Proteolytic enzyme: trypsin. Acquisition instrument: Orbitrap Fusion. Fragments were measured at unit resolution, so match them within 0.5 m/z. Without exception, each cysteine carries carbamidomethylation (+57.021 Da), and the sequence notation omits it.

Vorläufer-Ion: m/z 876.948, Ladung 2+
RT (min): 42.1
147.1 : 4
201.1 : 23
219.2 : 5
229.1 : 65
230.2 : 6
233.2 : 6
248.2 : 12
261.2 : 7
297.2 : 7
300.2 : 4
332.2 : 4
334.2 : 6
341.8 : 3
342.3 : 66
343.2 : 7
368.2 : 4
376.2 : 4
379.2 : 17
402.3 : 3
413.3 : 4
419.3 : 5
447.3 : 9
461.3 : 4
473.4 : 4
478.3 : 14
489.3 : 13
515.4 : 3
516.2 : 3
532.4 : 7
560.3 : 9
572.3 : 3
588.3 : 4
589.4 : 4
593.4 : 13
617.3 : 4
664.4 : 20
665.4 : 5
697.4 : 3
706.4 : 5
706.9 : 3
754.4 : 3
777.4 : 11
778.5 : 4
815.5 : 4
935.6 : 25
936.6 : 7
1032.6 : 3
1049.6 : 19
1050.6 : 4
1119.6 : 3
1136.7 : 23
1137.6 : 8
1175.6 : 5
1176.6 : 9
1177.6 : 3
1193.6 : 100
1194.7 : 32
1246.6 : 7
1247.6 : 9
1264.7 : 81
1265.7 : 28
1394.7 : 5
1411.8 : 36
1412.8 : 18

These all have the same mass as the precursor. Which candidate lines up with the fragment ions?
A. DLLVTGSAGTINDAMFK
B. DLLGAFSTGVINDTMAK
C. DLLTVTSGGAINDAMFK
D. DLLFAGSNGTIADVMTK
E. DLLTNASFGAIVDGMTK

It is D, DLLFAGSNGTIADVMTK.

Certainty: very high
Fragment matches: 1193.6 -> y(12) | 1264.7 -> y(13) | 342.3 -> b(3) | 229.1 -> b(2) | 1411.8 -> y(14) | 1194.7 -> y(12) M+1 | 1265.7 -> y(13) M+1 | 935.6 -> y(9) | 1136.7 -> y(11) | 201.1 -> a(2) | 664.4 -> y(6) | 1049.6 -> y(10) | 1412.8 -> y(14) M+1 | 379.2 -> y(3) | 478.3 -> y(4) | 593.4 -> y(5) | 489.3 -> b(4) | 248.2 -> y(2) | 777.4 -> y(7) | 1247.6 -> y(13)-NH3 or a(13) | 560.3 -> b(5) | 1176.6 -> y(12)-NH3 | 1137.6 -> y(11) M+1 | 1246.6 -> y(13)-H2O | 532.4 -> a(5) | 936.6 -> y(9) M+1 | 1175.6 -> y(12)-H2O | 665.4 -> y(6) M+1 | 1394.7 -> y(14)-NH3 | 706.4 -> y(14) 2+ | 617.3 -> b(6) | 778.5 -> y(7) M+1 | 1050.6 -> y(10) M+1 | 147.1 -> y(1) | 697.4 -> y(14)-H2O 2+ | 1177.6 -> y(12)-NH3 M+1 | 1032.6 -> y(10)-NH3 | 1119.6 -> y(11)-NH3